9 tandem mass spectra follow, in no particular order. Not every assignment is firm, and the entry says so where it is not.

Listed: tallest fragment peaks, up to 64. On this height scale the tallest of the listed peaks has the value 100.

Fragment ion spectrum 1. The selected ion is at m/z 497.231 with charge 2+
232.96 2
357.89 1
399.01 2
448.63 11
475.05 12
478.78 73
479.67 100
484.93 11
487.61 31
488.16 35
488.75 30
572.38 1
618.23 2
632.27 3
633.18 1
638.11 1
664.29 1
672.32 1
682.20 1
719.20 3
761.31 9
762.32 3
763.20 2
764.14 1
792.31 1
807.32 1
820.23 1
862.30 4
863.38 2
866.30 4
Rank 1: MTEDIEQK
Posterior probability: 98%
Matched intensity: 18%; Bonds covered: 4 of 7; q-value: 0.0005
Explained peaks: y5 632.27, y6 761.31, y7 862.30, b2 232.96, b6 719.20, parent-H2O^2+ 488.16, y5 M+1 633.18, y6 M+1 762.32, y7 M+1 863.38

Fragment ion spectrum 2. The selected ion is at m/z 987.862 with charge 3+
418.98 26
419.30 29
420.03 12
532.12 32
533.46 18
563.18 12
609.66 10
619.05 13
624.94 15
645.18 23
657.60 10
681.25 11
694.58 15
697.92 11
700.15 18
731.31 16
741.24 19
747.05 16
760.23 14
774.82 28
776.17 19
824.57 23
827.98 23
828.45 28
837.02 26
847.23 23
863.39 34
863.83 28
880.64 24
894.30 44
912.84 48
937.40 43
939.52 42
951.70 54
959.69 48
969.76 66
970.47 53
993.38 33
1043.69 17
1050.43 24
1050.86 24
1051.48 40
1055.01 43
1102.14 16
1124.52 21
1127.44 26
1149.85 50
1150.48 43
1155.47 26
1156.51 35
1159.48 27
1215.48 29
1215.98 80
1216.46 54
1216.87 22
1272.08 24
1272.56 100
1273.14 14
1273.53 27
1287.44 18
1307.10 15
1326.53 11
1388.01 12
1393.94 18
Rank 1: YPGNLWSVSFINYLALFISMILPFR
Posterior probability: 90%
Matched intensity: 23%; Bonds covered: 8 of 24; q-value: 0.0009
Explained peaks: y3 419.30, y4 532.12, y10^2+ 619.05, b6 731.31, b14^2+ 827.98, b17^2+ 993.38, b18^2+ 1050.43, b20^2+ 1159.48, b21^2+ 1215.98, b22^2+ 1272.56, y7 or b15^2+ 863.39

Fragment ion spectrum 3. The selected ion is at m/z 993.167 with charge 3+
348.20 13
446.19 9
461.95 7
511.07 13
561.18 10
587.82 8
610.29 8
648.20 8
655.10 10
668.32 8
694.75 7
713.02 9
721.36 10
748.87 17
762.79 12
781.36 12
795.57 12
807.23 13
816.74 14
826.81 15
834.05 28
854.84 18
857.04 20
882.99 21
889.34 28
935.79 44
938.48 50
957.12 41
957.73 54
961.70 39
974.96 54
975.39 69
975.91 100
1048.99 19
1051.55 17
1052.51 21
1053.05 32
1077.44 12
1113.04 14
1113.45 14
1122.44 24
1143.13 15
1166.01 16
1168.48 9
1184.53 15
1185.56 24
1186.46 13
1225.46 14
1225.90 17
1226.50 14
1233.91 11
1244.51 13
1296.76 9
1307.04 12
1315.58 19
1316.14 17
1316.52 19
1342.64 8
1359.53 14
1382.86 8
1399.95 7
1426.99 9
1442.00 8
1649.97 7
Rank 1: ASETFEFQAEITQLMSLIINTVYSNK
Posterior probability: 90%
Matched intensity: 18%; Bonds covered: 9 of 25; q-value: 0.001
Explained peaks: y3 348.20, y4 511.07, y5 610.29, y8 938.48, y9 1051.55, y12 1382.86, y13^2+ 748.87, b19^2+ 1077.44, b21^2+ 1184.53, b23^2+ 1315.58, b24^2+ 1359.53, b6-NH3 648.20, b10-H2O 1122.44

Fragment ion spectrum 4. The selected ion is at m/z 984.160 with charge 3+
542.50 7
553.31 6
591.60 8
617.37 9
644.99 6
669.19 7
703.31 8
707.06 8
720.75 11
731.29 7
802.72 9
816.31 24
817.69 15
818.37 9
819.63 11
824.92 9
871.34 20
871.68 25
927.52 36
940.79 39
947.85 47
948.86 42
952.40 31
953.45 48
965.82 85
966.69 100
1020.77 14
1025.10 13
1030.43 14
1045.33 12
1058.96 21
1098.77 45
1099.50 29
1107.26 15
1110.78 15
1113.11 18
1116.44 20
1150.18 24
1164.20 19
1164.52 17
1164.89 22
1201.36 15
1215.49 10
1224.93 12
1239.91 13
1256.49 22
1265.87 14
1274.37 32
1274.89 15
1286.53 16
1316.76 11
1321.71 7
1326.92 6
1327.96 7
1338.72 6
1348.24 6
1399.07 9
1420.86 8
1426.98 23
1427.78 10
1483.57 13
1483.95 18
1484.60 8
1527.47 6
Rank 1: NVLLLDSNGDFNEDQLFSLLELGEQK
Posterior probability: 60%
Explained peaks: y6 703.31, y7 816.31, y14^2+ 824.92, y19^2+ 1098.77, y22^2+ 1256.49, b5 553.31, b23^2+ 1274.37, b24^2+ 1338.72

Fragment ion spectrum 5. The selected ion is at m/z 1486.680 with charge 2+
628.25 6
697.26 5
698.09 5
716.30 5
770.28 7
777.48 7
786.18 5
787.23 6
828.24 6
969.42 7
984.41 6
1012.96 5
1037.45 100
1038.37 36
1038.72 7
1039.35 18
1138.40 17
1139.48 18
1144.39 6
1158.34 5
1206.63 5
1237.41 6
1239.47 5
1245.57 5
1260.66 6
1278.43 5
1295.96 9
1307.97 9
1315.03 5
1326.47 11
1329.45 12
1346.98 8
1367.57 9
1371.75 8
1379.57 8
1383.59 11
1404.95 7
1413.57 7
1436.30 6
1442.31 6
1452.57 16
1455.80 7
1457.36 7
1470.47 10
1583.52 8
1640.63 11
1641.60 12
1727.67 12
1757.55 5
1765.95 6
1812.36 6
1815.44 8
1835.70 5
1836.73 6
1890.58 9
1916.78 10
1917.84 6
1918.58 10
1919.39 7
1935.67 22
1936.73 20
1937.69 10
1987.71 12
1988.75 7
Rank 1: NMATGGIAAGAAATSSGLSGGMTPGWSSFDGGK
Posterior probability: 90%
Matched intensity: 54%; Bonds covered: 12 of 32; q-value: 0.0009
Explained peaks: y7 697.26, y10 1037.45, y11 1138.40, y13 1326.47, y14 1383.59, y15 1470.47, y16 1583.52, y17 1640.63, y18 1727.67, b8 716.30, b9 787.23, b14 1158.34, b15 1245.57, b23 1935.67, y15-H2O 1452.57, b7-NH3 628.25, b8-H2O 698.09, b9-NH3 770.28, b12-NH3 969.42, b23-NH3 1918.58, y10 M+1 1038.37, y17 M+1 1641.60, b23-NH3 M+1 1919.39, b23 M+1 1936.73

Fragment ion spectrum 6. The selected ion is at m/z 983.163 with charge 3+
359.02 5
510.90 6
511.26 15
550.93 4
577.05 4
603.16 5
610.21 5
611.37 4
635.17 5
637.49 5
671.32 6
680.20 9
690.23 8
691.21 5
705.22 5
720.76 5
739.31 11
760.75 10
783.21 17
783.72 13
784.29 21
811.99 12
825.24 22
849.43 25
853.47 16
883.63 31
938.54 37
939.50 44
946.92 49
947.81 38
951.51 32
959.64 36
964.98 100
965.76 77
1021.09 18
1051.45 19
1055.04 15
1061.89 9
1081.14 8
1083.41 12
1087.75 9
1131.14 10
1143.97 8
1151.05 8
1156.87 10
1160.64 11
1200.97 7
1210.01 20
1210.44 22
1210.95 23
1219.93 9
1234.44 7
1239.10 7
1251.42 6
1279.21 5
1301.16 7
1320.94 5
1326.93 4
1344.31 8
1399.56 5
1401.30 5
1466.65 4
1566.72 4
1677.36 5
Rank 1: AGETFEFQAEITQLMSLIINTVYSNK
Posterior probability: 90%
Matched intensity: 24%; Bonds covered: 10 of 25; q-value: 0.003
Explained peaks: y4 511.26, y5 610.21, y7 825.24, y8 938.54, y9 1051.45, y19^2+ 1083.41, y20^2+ 1156.87, b4 359.02, b6 635.17, b14^2+ 783.21, b19^2+ 1061.89, b24^2+ 1344.31, y13-H2O^2+ 739.31, b16-H2O^2+ 883.63, b21-H2O^2+ 1160.64, b22-H2O^2+ 1210.01

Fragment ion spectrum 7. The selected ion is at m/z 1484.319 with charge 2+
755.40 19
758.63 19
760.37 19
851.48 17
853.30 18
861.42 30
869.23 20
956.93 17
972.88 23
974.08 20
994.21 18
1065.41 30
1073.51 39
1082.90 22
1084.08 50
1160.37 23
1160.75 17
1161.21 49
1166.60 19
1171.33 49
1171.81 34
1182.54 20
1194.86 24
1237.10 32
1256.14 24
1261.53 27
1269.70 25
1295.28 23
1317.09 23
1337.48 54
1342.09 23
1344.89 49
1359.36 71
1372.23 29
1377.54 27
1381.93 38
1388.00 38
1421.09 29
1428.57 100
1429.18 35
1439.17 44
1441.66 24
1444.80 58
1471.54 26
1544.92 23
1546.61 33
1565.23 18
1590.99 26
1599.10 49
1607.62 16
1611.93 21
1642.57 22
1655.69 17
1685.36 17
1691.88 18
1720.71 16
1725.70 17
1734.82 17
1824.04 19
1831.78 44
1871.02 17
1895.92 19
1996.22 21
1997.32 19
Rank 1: SISVYTPLIYVFILVVSLVMFASSYR
Posterior probability: 60%
Explained peaks: y9 1073.51, y10 1160.37, y7 or b8 861.42

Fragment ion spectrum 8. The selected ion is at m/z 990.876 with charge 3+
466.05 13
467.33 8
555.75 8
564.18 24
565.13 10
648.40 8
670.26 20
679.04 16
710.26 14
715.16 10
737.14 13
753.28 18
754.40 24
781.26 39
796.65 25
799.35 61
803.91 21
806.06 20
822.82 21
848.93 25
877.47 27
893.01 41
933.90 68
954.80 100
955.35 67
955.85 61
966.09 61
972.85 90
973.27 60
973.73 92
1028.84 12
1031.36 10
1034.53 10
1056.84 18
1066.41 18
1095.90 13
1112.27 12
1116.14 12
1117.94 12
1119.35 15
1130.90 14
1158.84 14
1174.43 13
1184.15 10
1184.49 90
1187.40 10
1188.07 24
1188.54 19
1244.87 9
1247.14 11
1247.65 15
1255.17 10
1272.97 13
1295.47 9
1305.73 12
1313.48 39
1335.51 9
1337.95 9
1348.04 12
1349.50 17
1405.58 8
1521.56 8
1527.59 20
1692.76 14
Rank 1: [-17.0265]-QSALTLLAQSITVLEDVNNILHPAVAEK
Posterior probability: 60%
Explained peaks: y19^2+ 1031.36, y20^2+ 1095.90, y22^2+ 1188.07, b8 781.26, b14-NH3 1405.58, b7 or y13^2+ 710.26

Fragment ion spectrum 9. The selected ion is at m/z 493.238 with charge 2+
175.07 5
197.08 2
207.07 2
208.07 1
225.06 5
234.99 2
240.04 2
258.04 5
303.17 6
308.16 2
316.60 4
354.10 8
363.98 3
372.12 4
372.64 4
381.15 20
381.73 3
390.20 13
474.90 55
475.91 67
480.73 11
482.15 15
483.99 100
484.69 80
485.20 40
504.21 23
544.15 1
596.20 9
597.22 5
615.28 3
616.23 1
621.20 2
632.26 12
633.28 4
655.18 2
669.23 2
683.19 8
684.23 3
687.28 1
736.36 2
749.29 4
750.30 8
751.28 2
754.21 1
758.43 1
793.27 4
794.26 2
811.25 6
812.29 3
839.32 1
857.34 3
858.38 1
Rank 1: [-17.0265]-QIEQNSQR
Posterior probability: 99%
Matched intensity: 45%; Bonds covered: 6 of 7; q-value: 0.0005
Explained peaks: y1 175.07, y2 303.17, y3 390.20, y4 504.21, y5 632.26, y5^2+ 316.60, y6^2+ 381.15, b2 225.06, b3 354.10, b4 482.15, b5 596.20, b6 683.19, b7 811.25, y5-NH3 615.28, y7-NH3 857.34, b2-H2O 207.07, b7-H2O 793.27, a2 197.08, parent-H2O^2+ 483.99, y5-NH3 M+1 616.23, y5 M+1 633.28, b6 M+1 684.23, b7 M+1 812.29, y7-NH3 M+1 858.38

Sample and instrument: The sample analysed here came from Saccharomyces cerevisiae. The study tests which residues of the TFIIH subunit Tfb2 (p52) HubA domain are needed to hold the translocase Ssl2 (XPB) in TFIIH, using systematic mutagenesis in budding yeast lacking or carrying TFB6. Enzyme: trypsin. Spectra were acquired on Orbitrap Eclipse. Fragment tolerance: 0.5 m/z.